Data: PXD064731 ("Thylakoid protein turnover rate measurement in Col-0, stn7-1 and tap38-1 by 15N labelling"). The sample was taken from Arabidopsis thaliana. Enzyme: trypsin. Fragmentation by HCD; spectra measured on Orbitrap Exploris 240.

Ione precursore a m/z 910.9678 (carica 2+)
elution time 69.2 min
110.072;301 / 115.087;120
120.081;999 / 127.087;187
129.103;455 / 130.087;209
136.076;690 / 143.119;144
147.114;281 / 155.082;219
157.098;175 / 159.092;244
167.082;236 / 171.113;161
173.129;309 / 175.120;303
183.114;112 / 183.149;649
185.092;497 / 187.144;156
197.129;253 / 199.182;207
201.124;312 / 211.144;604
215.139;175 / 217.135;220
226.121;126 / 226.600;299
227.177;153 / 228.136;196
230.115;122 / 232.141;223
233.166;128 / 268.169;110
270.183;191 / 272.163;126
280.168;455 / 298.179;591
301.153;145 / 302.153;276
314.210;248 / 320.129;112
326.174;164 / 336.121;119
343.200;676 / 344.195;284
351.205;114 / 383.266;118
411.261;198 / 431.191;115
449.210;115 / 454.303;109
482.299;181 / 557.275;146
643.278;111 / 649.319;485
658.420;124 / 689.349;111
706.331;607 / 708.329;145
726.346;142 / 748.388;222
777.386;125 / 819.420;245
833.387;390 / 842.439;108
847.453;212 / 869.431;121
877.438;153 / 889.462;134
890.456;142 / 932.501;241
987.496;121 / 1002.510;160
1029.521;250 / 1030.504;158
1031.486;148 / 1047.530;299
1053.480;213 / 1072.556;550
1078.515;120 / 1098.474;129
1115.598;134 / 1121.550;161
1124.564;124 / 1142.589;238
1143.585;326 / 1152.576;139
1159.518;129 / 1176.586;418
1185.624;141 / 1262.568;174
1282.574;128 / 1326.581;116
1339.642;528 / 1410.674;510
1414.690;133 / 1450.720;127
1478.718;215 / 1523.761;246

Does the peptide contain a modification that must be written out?
Yes. Modification(s): carbamidomethylation on C13.

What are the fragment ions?
175.120: y1 +R, 232.141: y2 +G, 706.331: y6, 819.420: y7 +I, 932.501: y8 +L, 1047.530: y9 +D, 1176.586: y10 +E, 1339.642: y11 +Y, 1410.674: y12 +A, 1523.761: y13 +L, 185.092: b2 +PS, 298.179: b3 +I, 411.261: b4 +L, 482.299: b5 +A, 1002.510: b9, 1115.598: b10 +I, 1029.521: y9-H2O, 1030.504: y9-NH3, 167.082: b2-H2O, 280.168: b3-H2O, 157.098: a2, 270.183: a3, 383.266: a4, 454.303: a5, 314.210: internal SIL, 136.076: Y immonium

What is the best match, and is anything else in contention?
PSILAYEDLISQC(+57.02)VGR (0.99)

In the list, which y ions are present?
y1, y2, y6, y7, y8, y9, y10, y11, y12 and y13.

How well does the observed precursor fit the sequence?
+4.0 ppm, based on a calculated m/z of 910.9642.